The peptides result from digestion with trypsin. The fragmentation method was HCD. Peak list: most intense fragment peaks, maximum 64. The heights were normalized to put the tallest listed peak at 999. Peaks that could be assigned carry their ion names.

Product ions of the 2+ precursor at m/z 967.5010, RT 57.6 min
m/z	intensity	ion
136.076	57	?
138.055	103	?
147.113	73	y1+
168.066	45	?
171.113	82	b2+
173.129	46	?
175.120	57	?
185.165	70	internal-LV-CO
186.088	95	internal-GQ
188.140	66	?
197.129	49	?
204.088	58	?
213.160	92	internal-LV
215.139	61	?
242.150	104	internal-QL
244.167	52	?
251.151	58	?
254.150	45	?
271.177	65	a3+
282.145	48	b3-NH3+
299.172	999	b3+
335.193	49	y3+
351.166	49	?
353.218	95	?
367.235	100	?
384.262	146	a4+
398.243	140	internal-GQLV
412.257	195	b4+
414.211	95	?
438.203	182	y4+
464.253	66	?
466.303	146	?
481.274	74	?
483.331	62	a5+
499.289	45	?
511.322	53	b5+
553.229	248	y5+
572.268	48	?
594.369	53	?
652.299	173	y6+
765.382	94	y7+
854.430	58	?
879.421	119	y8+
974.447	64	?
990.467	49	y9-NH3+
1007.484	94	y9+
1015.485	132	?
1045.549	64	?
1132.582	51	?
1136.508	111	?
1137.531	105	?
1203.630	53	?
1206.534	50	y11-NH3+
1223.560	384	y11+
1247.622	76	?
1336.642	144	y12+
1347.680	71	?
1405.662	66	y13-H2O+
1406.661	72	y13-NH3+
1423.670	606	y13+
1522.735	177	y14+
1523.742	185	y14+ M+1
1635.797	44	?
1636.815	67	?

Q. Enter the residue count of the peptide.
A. It has 18 residues.

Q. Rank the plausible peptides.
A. LGQLVSLSEQNLVDCSTK (secure)

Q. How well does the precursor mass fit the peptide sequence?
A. That is an error of +2.5 ppm, since the calculated m/z is 967.4986.

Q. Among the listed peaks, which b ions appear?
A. b2, b3, b4 and b5.

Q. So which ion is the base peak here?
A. The m/z 299.172 peak is b3+, meaning the first 3 residues (LGQ), charge 1+.